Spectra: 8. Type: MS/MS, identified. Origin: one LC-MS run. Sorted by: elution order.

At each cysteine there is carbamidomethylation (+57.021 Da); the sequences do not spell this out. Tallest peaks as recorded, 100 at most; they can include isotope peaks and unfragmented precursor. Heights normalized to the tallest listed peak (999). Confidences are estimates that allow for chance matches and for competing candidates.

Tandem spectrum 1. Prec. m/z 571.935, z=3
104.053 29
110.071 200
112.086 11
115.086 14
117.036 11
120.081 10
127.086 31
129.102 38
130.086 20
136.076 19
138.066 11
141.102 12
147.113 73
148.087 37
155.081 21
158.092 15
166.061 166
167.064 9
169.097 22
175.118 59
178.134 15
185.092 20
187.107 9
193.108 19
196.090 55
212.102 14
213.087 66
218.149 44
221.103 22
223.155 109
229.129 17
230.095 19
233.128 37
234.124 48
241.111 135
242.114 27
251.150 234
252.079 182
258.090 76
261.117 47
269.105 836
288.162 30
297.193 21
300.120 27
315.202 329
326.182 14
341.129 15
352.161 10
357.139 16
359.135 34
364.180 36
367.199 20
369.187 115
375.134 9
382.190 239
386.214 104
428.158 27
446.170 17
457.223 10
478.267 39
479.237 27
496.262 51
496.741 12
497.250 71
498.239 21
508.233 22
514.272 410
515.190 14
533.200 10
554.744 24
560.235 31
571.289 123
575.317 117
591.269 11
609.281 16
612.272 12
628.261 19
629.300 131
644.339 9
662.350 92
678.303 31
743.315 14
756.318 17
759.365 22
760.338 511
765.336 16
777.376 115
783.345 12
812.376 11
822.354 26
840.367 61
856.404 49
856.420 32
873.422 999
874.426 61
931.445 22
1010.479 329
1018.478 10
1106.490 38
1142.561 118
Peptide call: LHPCTSSGPDSPYPAK
How sure: 0.99
Other candidates: none in contention
Modifications: only the fixed ones | Formula: C74H112N20O25S | Measured neutral mass: 1712.783 Da
Explained peaks:
110.071 → imm. H
129.102 → y1-H2O
130.086 → y1-NH3
136.076 → imm. Y
147.113 → y1
218.149 → y2
223.155 → a2
242.114 → int. SGP
251.150 → b2
288.162 → y5^2
297.193 → y3-H2O
300.120 → int. PDS
315.202 → y3
341.129 → int. PCT-H2O
357.139 → int. SGPD
359.135 → int. PCT
446.170 → int. PCTS
457.223 → y9-H2O^2
478.267 → y4
508.233 → b4
533.200 → int. PCTSS
560.235 → int. PDSPY
575.317 → y5
591.269 → b5-H2O
609.281 → b5
644.339 → y6-H2O
662.350 → y6
678.303 → b6-H2O
759.365 → y7-H2O
765.336 → b7-H2O
777.376 → y7
783.345 → b7
812.376 → a8
822.354 → b8-H2O
840.367 → b8
856.420 → y8-H2O
931.445 → y9
1018.478 → y10

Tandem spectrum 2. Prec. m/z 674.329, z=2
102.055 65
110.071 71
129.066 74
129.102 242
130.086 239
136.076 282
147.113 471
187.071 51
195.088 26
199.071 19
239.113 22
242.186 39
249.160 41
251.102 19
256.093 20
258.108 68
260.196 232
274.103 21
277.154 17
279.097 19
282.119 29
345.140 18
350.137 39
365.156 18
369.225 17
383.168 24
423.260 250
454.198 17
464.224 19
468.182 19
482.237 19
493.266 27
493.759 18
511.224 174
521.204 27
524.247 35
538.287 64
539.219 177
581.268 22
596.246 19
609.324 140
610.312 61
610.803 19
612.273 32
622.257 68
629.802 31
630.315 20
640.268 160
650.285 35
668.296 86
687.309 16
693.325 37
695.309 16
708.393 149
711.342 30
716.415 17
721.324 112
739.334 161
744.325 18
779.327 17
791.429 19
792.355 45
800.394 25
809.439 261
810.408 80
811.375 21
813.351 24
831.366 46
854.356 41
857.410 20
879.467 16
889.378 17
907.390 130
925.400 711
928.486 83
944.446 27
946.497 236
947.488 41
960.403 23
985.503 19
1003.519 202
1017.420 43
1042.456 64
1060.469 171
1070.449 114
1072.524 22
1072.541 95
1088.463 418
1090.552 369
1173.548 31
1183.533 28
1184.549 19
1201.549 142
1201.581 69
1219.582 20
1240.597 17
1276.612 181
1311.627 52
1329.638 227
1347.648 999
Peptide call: AGESGHTVADYLK
How sure: 0.99
Other candidates: none in contention
Modifications: none | Formula: C58H90N16O21 | Measured neutral mass: 1346.643 Da
Explained peaks:
102.055 → imm. E
110.071 → imm. H
129.066 → b2
129.102 → y1-H2O
130.086 → y1-NH3
136.076 → imm. Y
147.113 → y1
187.071 → int. GE
195.088 → int. GH
239.113 → int. HT
242.186 → y2-H2O
249.160 → int. YL-CO
251.102 → int. DY-CO
256.093 → int. GES-H2O
258.108 → b3
260.196 → y2
274.103 → int. GES
277.154 → int. YL
279.097 → int. DY
282.119 → int. SGH
345.140 → b4
350.137 → int. ADY
383.168 → int. SGHT
423.260 → y3
454.198 → b10-H2O^2
511.224 → a6
521.204 → b6-H2O
538.287 → y4
539.219 → b6
609.324 → y5
612.273 → a7
622.257 → b7-H2O
629.802 → y12-H2O^2
640.268 → b7
708.393 → y6
711.342 → a8
721.324 → b8-H2O
739.334 → b8
791.429 → y7-H2O
792.355 → b9-H2O
809.439 → y7
907.390 → b10-H2O
925.400 → b10
928.486 → y8-H2O
946.497 → y8
985.503 → y9-H2O
1003.519 → y9
1060.469 → a11
1070.449 → b11-H2O
1072.541 → y10-H2O
1088.463 → b11
1090.552 → y10
1173.548 → a12
1183.533 → b12-H2O
1201.549 → b12
1201.581 → y11-H2O
1276.612 → y12
1347.648 → precursor

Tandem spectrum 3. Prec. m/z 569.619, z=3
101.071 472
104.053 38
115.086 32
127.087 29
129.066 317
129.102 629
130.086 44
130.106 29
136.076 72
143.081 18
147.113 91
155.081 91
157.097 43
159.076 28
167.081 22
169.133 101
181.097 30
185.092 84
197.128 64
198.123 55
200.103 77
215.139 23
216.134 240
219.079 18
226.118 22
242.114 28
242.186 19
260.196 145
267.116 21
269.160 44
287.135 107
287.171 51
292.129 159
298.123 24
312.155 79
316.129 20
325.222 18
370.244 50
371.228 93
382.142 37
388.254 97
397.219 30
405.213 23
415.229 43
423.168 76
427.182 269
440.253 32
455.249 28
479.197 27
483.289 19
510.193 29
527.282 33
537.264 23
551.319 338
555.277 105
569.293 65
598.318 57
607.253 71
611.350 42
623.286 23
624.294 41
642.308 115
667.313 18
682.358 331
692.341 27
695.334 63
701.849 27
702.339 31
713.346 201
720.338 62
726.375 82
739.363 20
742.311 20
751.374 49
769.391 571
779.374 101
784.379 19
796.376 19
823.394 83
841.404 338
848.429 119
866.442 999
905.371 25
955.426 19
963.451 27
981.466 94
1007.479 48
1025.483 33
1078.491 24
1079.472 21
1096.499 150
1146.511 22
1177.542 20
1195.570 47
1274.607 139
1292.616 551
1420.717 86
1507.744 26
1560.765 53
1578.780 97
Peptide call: GAASKPVDDPSMYQLK
How sure: 0.99
Other candidates: none in contention
Modifications: none | Formula: C74H119N19O25S | Measured neutral mass: 1705.835 Da
Explained peaks:
101.071 → a2
104.053 → imm. M
115.086 → int. AA-CO
129.066 → b2
129.102 → y1-H2O
130.086 → y1-NH3
130.106 → y1-H2O+i
136.076 → imm. Y
143.081 → int. AA
147.113 → y1
157.097 → int. PS-CO
159.076 → int. AS
167.081 → int. PS-H2O
169.133 → int. PV-CO
185.092 → int. PS
197.128 → int. PV
198.123 → int. SK-H2O
200.103 → b3
216.134 → int. SK
219.079 → int. SM
242.186 → y2-H2O
260.196 → y2
269.160 → int. ASK-H2O
287.135 → b4
287.171 → int. ASK
292.129 → int. YQ
298.123 → int. PSM-H2O
312.155 → int. PVD
316.129 → int. PSM
325.222 → int. KPV
370.244 → y3-H2O
371.228 → y3-NH3
382.142 → int. SMY
388.254 → y3
397.219 → b5-H2O
405.213 → int. YQL
415.229 → b5
423.168 → int. MYQ
427.182 → int. PVDD
440.253 → int. KPVD
479.197 → int. PSMY
551.319 → y4
607.253 → int. PSMYQ
611.350 → b7
682.358 → y5
701.849 → y12-H2O^2
720.338 → int. PSMYQL
726.375 → b8
751.374 → y6-H2O
769.391 → y6
823.394 → b9-H2O
841.404 → b9
848.429 → y7-H2O
866.442 → y7
963.451 → y8-H2O
981.466 → y8
1007.479 → b11-H2O
1025.483 → b11
1078.491 → y9-H2O
1079.472 → y9-NH3
1096.499 → y9
1195.570 → y10
1274.607 → y11-H2O
1292.616 → y11
1420.717 → y12
1507.744 → y13
1578.780 → y14

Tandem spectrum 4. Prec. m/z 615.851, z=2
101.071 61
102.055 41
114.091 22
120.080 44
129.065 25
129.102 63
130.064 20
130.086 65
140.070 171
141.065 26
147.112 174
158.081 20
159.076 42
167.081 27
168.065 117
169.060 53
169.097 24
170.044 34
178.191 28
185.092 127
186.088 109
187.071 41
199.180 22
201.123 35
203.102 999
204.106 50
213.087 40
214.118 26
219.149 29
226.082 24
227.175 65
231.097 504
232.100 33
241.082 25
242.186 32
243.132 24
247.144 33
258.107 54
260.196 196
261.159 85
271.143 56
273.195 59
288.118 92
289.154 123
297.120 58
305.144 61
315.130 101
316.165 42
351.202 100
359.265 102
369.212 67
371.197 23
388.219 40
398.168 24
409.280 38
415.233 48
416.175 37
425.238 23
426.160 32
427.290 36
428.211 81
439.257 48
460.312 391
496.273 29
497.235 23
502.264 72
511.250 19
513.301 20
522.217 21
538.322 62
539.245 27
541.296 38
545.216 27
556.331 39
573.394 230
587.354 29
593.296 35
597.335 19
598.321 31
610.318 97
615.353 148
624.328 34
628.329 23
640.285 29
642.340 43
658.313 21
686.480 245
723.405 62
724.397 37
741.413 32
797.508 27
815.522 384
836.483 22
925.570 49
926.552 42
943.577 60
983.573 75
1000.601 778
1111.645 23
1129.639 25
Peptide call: TEGQELITVIK
How sure: 0.99
Other candidates: none in contention
Modifications: none | Formula: C54H95N13O19 | Measured neutral mass: 1229.687 Da
Explained peaks:
101.071 → imm. Q
102.055 → imm. E
129.102 → y1-H2O
130.086 → y1-NH3
147.112 → y1
159.076 → int. EG-CO
169.060 → int. EG-H2O
186.088 → int. GQ
187.071 → int. EG
199.180 → int. LI-CO
201.123 → int. TV
203.102 → a2
204.106 → a2+i
213.087 → b2-H2O
227.175 → int. LI
231.097 → b2
232.100 → b2+i
242.186 → y2-H2O
243.132 → int. EL
258.107 → int. QE
260.196 → y2
288.118 → b3
297.120 → int. EGQ-H2O
315.130 → int. EGQ
359.265 → y3
398.168 → b4-H2O
416.175 → b4
427.290 → int. LITV
428.211 → int. GQEL
460.312 → y4
545.216 → b5
573.394 → y5
686.480 → y6
797.508 → y7-H2O
815.522 → y7
925.570 → y8-H2O
926.552 → y8-NH3
943.577 → y8
983.573 → y9-NH3
1000.601 → y9
1129.639 → y10

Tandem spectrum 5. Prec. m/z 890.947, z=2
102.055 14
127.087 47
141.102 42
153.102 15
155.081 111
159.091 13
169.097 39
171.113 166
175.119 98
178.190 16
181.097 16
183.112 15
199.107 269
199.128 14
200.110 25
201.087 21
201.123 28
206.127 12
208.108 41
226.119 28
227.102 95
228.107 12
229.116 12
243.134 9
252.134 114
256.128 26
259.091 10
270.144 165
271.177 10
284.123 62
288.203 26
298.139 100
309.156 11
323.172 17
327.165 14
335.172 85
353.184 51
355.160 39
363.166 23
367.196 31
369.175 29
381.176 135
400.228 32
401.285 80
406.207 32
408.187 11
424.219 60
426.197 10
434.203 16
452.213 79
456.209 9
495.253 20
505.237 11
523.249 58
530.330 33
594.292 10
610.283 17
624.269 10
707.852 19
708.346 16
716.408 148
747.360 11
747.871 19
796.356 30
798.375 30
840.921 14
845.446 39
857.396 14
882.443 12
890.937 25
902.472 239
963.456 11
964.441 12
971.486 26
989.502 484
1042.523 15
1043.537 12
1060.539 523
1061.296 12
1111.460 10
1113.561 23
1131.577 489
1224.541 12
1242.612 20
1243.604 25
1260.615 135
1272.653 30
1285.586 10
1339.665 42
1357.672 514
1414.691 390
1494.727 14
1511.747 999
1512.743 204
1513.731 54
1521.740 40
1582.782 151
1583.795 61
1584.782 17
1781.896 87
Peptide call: TPAPGPEAASGEWELLR
How sure: 0.99
Other candidates: none in contention
Modifications: none | Formula: C79H121N21O26 | Measured neutral mass: 1779.879 Da
Explained peaks:
102.055 → imm. E
127.087 → int. PG-CO
141.102 → int. PA-CO
155.081 → int. PG
159.091 → imm. W
169.097 → int. PA
171.113 → a2
175.119 → y1
181.097 → b2-H2O
199.107 → b2
200.110 → b2+i
201.087 → int. EA
226.119 → int. APG
227.102 → int. PE
228.107 → int. PE+i
243.134 → int. EL
252.134 → b3-H2O
270.144 → b3
271.177 → y2-NH3
284.123 → int. GPE
288.203 → y2
298.139 → int. PEA
323.172 → int. PAPG
355.160 → int. GPEA
367.196 → b4
369.175 → int. PEAA
381.176 → int. PGPE
401.285 → y3
406.207 → b5-H2O
424.219 → b5
452.213 → int. PGPEA
456.209 → int. PEAAS
495.253 → y8^2
523.249 → int. PGPEAA
530.330 → y4
707.852 → y13^2
716.408 → y5
845.446 → y6
902.472 → y7
971.486 → y8-H2O
989.502 → y8
1042.523 → y9-H2O
1060.539 → y9
1113.561 → y10-H2O
1131.577 → y10
1242.612 → y11-H2O
1260.615 → y11
1339.665 → y12-H2O
1357.672 → y12
1414.691 → y13
1494.727 → y14-NH3
1511.747 → y14
1512.743 → y14+i
1582.782 → y15
1583.795 → y15+i

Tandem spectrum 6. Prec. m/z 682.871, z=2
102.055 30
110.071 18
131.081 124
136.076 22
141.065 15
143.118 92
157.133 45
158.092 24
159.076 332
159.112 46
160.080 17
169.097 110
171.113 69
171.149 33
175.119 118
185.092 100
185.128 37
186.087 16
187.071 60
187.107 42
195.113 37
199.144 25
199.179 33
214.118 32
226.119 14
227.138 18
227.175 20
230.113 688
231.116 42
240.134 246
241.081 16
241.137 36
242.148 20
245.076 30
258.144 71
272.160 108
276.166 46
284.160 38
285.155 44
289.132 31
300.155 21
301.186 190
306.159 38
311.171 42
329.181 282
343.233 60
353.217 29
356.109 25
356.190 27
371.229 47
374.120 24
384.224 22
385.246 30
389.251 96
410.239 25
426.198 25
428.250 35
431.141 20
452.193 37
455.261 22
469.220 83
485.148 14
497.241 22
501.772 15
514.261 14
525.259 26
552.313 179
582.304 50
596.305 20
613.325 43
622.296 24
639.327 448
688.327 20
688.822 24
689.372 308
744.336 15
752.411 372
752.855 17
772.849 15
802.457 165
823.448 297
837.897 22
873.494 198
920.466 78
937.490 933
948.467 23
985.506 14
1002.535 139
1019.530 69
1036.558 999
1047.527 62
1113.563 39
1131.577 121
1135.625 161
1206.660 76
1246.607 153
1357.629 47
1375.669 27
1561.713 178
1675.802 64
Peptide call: SAAVVNAIGLYMR
How sure: 0.99
Other candidates: none in contention
Modifications: none | Formula: C60H101N17O17S | Measured neutral mass: 1363.727 Da
Explained peaks:
131.081 → a2
136.076 → imm. Y
141.065 → b2-H2O
143.118 → int. AV-CO
157.133 → int. AI-CO
158.092 → y1-NH3
159.076 → b2
160.080 → b2+i
171.113 → int. AV
171.149 → int. VV-CO
175.119 → y1
185.128 → int. AI
186.087 → int. NA
199.144 → int. VV
214.118 → int. VN
230.113 → b3
231.116 → b3+i
242.148 → int. AAV
285.155 → int. VNA
289.132 → y2-NH3
301.186 → a4
306.159 → y2
311.171 → b4-H2O
329.181 → b4
356.190 → int. NAIG
384.224 → int. AVVN
410.239 → b5-H2O
428.250 → b5
452.193 → y3-NH3
469.220 → y3
582.304 → y4
596.305 → b7-NH3
613.325 → b7
622.296 → y5-NH3
639.327 → y5
752.411 → y6
823.448 → y7
920.466 → y8-NH3
937.490 → y8
1019.530 → y9-NH3
1036.558 → y9
1135.625 → y10
1206.660 → y11

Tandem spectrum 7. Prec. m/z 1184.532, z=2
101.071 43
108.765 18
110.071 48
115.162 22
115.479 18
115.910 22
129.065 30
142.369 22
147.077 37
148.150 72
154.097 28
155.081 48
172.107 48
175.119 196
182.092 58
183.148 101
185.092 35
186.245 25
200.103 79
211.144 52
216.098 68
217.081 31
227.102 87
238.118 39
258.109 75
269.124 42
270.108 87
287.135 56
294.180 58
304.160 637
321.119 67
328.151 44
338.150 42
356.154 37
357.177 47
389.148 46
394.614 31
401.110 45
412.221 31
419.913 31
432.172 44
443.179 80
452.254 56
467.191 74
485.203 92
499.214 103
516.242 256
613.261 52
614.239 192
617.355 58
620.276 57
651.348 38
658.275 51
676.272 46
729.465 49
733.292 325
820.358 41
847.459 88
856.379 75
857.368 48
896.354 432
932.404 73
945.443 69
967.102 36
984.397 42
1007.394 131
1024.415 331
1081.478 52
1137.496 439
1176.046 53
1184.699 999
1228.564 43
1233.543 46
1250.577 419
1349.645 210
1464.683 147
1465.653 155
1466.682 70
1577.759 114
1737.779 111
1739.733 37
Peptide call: QASSQECIDVLLQYGCPDER
How sure: 0.99
Other candidates: none in contention
Modifications: only the fixed ones | Formula: C97H154N28O37S2 | Measured neutral mass: 2367.049 Da
Explained peaks:
101.071 → a1
172.107 → a2
175.119 → y1
182.092 → b2-H2O
200.103 → b2
216.098 → int. SQ
258.109 → int. QE
269.124 → b3-H2O
270.108 → b3-NH3
287.135 → b3
304.160 → y2
356.154 → b4-H2O
389.148 → int. CID
432.172 → int. SSQE
485.203 → b5-NH3
499.214 → y4-NH3
516.242 → y4
613.261 → b6-H2O
614.239 → b6-NH3
676.272 → y5
733.292 → y6
896.354 → y7
1007.394 → y8-NH3
1024.415 → y8
1137.496 → y9
1233.543 → y10-NH3
1250.577 → y10
1349.645 → y11
1464.683 → y12
1577.759 → y13
1737.779 → y14

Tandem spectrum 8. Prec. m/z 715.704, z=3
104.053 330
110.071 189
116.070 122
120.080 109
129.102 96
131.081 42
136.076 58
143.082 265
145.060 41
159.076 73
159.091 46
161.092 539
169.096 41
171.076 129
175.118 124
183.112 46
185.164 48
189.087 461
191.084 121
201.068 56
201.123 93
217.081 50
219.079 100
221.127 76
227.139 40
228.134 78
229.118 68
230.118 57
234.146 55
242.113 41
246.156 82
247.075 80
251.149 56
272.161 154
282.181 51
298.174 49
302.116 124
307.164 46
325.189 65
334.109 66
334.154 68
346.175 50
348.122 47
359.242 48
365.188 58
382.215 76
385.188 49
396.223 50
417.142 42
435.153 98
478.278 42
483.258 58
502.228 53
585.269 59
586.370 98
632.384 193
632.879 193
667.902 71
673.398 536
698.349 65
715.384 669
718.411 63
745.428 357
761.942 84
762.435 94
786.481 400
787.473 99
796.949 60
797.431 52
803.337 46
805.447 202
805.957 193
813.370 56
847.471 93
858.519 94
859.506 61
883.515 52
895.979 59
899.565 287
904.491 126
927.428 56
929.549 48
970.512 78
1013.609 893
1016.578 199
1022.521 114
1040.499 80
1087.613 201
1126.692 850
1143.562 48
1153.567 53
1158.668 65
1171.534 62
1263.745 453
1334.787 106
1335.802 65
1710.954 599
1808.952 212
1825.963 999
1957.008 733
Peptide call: TSMDTSSTAHLNLISNLLAR
How sure: 0.99
Other candidates: none in contention
Modifications: none | Formula: C89H153N27O32S | Measured neutral mass: 2144.090 Da
Explained peaks:
104.053 → imm. M
110.071 → imm. H
161.092 → a2
171.076 → b2-H2O
175.118 → y1
183.112 → int. IS-H2O
189.087 → b2
191.084 → int. SM-CO
201.068 → int. SM-H2O
201.123 → int. IS
217.081 → int. DT
219.079 → int. SM
228.134 → int. LN
246.156 → y2
247.075 → int. MD
251.149 → int. HL
302.116 → b3-H2O
334.109 → int. SMD
348.122 → int. MDT
359.242 → y3
417.142 → b4-H2O
435.153 → b4
478.278 → int. HLNL
586.370 → y5
632.384 → y11^2
667.902 → y12^2
673.398 → y6
718.411 → y13^2
761.942 → y14^2
786.481 → y7
796.949 → y15-NH3^2
805.447 → y15^2
847.471 → y16-NH3^2
899.565 → y8
904.491 → y17-H2O^2
970.512 → y18-NH3^2
1013.609 → y9
1022.521 → y19^2
1126.692 → y10
1263.745 → y11
1334.787 → y12
1335.802 → y12+i
1710.954 → y16
1808.952 → y17-NH3
1825.963 → y17
1957.008 → y18

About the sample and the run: Cell line proteomes, deep-scale with peptide fractionation; LC-MS/MS on an Orbitrap Fusion Lumos; reanalysed with MaxQuant. The proteins underwent trypsin digestion. Instrument for these spectra: Orbitrap Fusion Lumos.